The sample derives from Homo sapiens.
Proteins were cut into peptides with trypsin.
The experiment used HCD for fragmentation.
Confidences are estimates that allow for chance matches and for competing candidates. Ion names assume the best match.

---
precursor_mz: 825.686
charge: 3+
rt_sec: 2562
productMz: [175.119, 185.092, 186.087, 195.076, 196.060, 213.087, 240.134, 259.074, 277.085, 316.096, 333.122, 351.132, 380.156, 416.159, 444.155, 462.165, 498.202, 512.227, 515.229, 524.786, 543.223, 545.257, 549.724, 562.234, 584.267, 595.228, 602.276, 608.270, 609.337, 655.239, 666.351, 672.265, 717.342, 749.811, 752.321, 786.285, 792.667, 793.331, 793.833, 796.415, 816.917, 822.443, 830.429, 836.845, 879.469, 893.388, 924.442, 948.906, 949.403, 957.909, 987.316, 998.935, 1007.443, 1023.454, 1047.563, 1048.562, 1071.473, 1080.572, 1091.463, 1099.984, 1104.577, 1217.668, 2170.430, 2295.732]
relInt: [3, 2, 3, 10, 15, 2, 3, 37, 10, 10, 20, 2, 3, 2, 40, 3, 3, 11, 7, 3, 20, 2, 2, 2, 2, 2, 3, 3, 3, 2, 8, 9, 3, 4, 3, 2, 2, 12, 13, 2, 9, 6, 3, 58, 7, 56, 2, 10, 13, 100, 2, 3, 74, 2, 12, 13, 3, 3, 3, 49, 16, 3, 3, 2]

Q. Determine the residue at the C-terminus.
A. R (arginine).

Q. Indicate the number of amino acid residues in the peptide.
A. Residues: 21.

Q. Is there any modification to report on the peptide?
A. Yes, namely oxidation on M2, carbamidomethylation on C10, carbamidomethylation on C18 and carbamidomethylation on C20.

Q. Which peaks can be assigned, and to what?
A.
  175.119 y1
  186.087 internal GQ
  213.087 b2-CH4SO
  259.074 b2-H2O
  277.085 b2
  316.096 b3-H2O
  333.122 internal M(ox)GQ
  444.155 b4-H2O
  462.165 b4
  512.227 y8²⁺
  543.223 b5-H2O
  672.265 b6-H2O
  749.811 y12²⁺
  752.321 y6
  793.331 y13²⁺
  793.833 y13²⁺+i
  836.845 y14²⁺
  893.388 y15²⁺
  948.906 y16-H2O²⁺
  949.403 y16-NH3²⁺
  957.909 y16²⁺
  998.935 y17-NH3²⁺
  1007.443 y17²⁺
  1023.454 y8
  1071.473 y18²⁺
  1091.463 y19-NH3²⁺
  1099.984 y19²⁺

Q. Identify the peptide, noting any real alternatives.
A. EM(ox)GQVEISSC(cam)TVDRDTVC(cam)GC(cam)R
Est. probability: 99%

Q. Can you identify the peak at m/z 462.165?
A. m/z 462.165 is labelled b4, which refers to the first 4 residues (EMGQ), charge 1+.

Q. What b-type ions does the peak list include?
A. b2 and b4.